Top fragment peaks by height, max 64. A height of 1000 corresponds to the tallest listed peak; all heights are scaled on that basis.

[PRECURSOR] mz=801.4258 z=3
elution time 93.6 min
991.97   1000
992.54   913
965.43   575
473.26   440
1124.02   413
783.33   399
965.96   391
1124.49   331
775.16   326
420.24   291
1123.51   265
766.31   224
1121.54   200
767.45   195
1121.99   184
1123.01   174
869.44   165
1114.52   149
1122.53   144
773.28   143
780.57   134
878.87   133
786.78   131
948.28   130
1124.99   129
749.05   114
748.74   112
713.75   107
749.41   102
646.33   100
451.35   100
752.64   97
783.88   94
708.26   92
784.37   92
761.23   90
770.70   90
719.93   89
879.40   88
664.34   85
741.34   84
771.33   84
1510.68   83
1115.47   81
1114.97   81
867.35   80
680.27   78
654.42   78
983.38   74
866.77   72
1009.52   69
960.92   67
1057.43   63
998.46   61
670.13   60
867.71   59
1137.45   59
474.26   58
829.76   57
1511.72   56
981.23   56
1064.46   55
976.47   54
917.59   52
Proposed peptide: [+304.2071]-DPEAAFEALREPLADLANR
Conf.: good
Modifications: a TMTpro tag on the N-terminus; Calculated monoisotopic mass: 2401.2562 Da; Precursor error: -0.3 ppm; Intensity explained: 30%; Protein's organism: Streptomyces formicae; Observed mass: 2401.256 Da; Stretches of unproven order: P2-E3, A4-E7, A8-R10, P12-D15, L16-A17
Peaks accounted for: 420.24 -> b1, 473.26 -> y4, 474.26 -> y4+i, 646.33 -> b3, 670.13 -> y12^2, 869.44 -> y8, 878.87 -> y16^2, 917.59 -> b6-H2O, 965.43 -> b15^2, 991.97 -> y18^2, 998.46 -> y9, 1057.43 -> b17^2, 1064.46 -> b7, 1114.52 -> b18^2

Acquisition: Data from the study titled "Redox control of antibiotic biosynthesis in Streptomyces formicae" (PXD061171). Taxonomy: Streptomyces formicae. Sample conditions: material: whole-cell biomass; medium: SFM agar; time: 5 days growth. Proteins were digested with trypsin. Instrument = Orbitrap Eclipse; fragmentation = CID. Low-resolution MS/MS; allow 0.5 m/z on fragment masses.